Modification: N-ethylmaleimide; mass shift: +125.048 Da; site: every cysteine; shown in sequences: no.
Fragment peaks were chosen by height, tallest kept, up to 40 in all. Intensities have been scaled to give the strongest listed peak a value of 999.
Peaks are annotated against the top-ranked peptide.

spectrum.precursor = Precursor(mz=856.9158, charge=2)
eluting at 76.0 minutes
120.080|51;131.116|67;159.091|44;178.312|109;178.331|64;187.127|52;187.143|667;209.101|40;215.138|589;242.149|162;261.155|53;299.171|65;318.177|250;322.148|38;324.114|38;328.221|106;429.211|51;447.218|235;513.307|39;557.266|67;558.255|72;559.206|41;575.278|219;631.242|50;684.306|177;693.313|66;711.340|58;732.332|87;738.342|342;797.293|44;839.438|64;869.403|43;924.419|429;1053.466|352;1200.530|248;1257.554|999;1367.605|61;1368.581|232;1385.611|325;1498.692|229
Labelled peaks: immonium F (120.080), immonium W (159.091), a2 (187.143), b2 (215.138), LQ internal (242.149), y3 (261.155), LQG internal (299.171), y4 (318.177), b3 (328.221), y5-H2O (429.211), y5 (447.218), b5 (513.307), y6-H2O (557.266), y6-NH3 (558.255), y6 (575.278), y12-H2O²⁺ (684.306), y12²⁺ (693.313), y7 (738.342), y8 (924.419), y9 (1053.466), y10 (1200.530), y11 (1257.554), y12-H2O (1367.605), y12-NH3 (1368.581), y12 (1385.611), y13 (1498.692)
First choice: TLLQGFEWYQEGGGK
Certainty: 0.99
Other candidates: none
PTMs: none | Chemical formula: C79H113N19O24 | Cleavages seen: 11 of 14 | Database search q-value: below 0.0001 | Specificity: one end was not made by the enzyme | Order not shown by the fragments: T1-L2, G13-K15

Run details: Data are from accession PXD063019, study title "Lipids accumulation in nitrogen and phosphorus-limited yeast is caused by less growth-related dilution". Species in the dataset: Yarrowia lipolytica and Rhodotorula toruloides. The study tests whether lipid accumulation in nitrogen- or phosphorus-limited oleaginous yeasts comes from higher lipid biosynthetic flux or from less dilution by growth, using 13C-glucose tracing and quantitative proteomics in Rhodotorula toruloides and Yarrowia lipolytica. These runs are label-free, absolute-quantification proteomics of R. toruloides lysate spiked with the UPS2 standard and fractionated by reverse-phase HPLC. The sample: strain: IFO0880; material: cells; method: label-free data-dependent acquisition, Orbitrap Fusion Lumos. Digestion was done with trypsin. How were the ions fragmented? By HCD.